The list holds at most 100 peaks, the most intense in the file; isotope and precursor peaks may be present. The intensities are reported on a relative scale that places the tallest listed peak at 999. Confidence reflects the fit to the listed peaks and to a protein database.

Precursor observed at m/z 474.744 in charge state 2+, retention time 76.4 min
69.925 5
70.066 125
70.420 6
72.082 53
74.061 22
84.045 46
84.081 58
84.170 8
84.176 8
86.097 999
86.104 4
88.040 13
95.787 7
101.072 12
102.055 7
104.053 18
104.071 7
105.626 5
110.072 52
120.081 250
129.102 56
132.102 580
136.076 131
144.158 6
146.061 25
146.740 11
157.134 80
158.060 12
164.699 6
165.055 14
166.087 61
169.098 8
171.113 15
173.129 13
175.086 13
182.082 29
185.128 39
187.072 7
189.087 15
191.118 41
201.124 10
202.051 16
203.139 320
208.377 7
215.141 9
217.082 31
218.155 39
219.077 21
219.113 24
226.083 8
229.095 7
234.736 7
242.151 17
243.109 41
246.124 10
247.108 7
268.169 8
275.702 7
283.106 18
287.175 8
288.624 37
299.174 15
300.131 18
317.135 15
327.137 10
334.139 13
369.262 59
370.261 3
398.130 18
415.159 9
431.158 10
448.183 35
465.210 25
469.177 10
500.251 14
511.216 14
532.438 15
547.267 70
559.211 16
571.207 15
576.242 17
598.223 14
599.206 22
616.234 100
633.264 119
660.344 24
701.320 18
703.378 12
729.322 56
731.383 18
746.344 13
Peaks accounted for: Imm-L/I 86.10, y(1) 132.10, y(2) 203.14, Imm-F 120.08, b(6) 633.26, b(6)-NH3 616.23, b(7)-NH3 729.32, Imm-Q-NH3 84.05, internal NQ 243.11, a(2) 191.12, y(2)-H2O 185.13, b(4) 448.18, b(2) 219.11, internal NQG 300.13, b(5) 576.24, internal GLA 242.15, b(5)-NH3 559.21, internal GL 171.11, internal QGL 299.17, b(3) 334.14, Imm-D 88.04, b(7) 746.34, Imm-Q 101.07, b(4)-NH3 431.16, internal DNQG 415.16, internal AD 187.07
Top hit: FADNQGLAL - 99%
Mods: none | Chemical formula: C42H65N11O14 | Matched intensity: 65% | Bond coverage: 7 of 8 | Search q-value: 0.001 | Residues the ladder does not order: F1-A2

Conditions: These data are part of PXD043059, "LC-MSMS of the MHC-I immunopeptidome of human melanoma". Sample organism: Homo sapiens. Sample details: extract: MHC class I immunoprecipitated peptides. No enzymatic digestion preceded the measurement of these peptides. The measurements were made on orbitrap.